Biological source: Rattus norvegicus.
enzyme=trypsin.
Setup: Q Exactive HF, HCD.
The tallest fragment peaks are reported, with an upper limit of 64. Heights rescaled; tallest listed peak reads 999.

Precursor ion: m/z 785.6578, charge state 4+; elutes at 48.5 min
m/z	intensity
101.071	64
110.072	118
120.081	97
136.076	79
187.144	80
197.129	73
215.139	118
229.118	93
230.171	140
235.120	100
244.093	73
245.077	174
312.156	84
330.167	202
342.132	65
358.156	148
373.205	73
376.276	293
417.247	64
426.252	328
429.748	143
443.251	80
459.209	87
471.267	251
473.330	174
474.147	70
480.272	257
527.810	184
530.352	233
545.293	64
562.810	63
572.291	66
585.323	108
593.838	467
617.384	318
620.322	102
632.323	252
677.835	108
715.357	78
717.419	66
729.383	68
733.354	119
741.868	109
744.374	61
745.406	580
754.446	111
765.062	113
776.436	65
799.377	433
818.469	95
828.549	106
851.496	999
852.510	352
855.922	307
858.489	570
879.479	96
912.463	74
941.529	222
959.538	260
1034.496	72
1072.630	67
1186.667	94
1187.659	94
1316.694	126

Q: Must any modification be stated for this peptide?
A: Yes, as follows: a TMT 6/10/11-plex tag on the N-terminus, carbamidomethylation on C17 and a TMT 6/10/11-plex tag on K24.

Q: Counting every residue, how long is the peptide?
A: Residues: 24.

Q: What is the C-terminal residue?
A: That is lysine (K).

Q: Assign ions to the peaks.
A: 376.276 -> y1+ +K(tmt), 473.330 -> y2+ +P, 530.352 -> y3+ +G, 617.384 -> y4+ +S, 754.446 -> y5+ +H, 851.496 -> y6+ +P, 426.252 -> y6++, 562.810 -> y8++ +C(cam)I, 620.322 -> y9++ +D, 677.835 -> y10++ +D, 741.868 -> y11++ +Q, 799.377 -> y12++ +D, 855.922 -> y13++ +I, 912.463 -> y14++ +L, 1034.496 -> y16++ +DE, 545.293 -> b3+ +(tmt)-NSN, 632.323 -> b4+ +S, 745.406 -> b5+ +L, 858.489 -> b6+ +L, 959.538 -> b7+ +T, 1072.630 -> b8+ +L, 1187.659 -> b9+ +D, 1316.694 -> b10+ +E, 417.247 -> y6-H2O++, 733.354 -> y11-NH3++, 941.529 -> b7-H2O+, 187.144 -> internal LT-CO, 197.129 -> internal LT-H2O, 215.139 -> internal LT, 229.118 -> internal LD, 235.120 -> internal PH, 244.093 -> internal DQ, 245.077 -> internal DE, 312.156 -> internal TLD-H2O, 330.167 -> internal TLD, 443.251 -> internal LTLD, 459.209 -> internal TLDE, 474.147 -> internal DQDD, 101.071 -> imm(Q), 110.072 -> imm(H), 230.171 -> intact tag

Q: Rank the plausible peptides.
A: (tmt)-NSNSLLTLDELIDQDDC(cam)IPHSGPK(tmt) [99%]

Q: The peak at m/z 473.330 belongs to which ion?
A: m/z 473.330 is assigned as y2+, that is, the last 2 residues (PK), charge 1+.

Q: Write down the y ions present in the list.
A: y1, y2, y3, y4, y5, y6, y8, y9, y10, y11, y12, y13, y14 and y16.

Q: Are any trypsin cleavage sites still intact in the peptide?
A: Zero.

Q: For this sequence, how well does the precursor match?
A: Calculated m/z: 785.6550; error: +3.6 ppm.